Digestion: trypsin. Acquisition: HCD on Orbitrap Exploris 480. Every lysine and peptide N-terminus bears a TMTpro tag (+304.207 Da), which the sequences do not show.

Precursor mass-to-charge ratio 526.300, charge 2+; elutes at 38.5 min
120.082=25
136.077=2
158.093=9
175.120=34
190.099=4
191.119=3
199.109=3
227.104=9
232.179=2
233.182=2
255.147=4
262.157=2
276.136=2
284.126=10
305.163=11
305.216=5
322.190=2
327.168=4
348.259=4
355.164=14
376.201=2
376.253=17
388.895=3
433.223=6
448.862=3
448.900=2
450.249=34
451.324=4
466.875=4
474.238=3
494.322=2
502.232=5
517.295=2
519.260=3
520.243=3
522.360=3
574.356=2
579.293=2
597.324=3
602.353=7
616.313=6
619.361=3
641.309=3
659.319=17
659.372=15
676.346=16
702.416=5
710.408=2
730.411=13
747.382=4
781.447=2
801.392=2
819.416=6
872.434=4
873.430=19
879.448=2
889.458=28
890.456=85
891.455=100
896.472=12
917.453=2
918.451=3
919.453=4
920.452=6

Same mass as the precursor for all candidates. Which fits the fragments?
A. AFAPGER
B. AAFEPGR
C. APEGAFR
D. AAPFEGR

Candidate C: APEGAFR. Looking at matched b and y ions, we get 3 for A, 3 for B, 9 for C and 3 for D.

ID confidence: 0.99
Matched peaks: 120.082 imm. F | 158.093 y1-NH3 | 175.120 y1 | 276.136 internal GAF | 284.126 internal PEG | 305.163 y2-NH3 | 305.216 tag ion | 322.190 y2 | 348.259 a1 | 355.164 internal PEGA | 376.201 y3-NH3 | 376.253 b1 | 433.223 y4-NH3 | 450.249 y4 | 502.232 internal PEGAF | 517.295 p-H2O 2+ | 574.356 a3 | 579.293 y5 | 602.353 b3 | 659.319 y6-NH3 | 659.372 b4 | 676.346 y6 | 702.416 a5 | 730.411 b5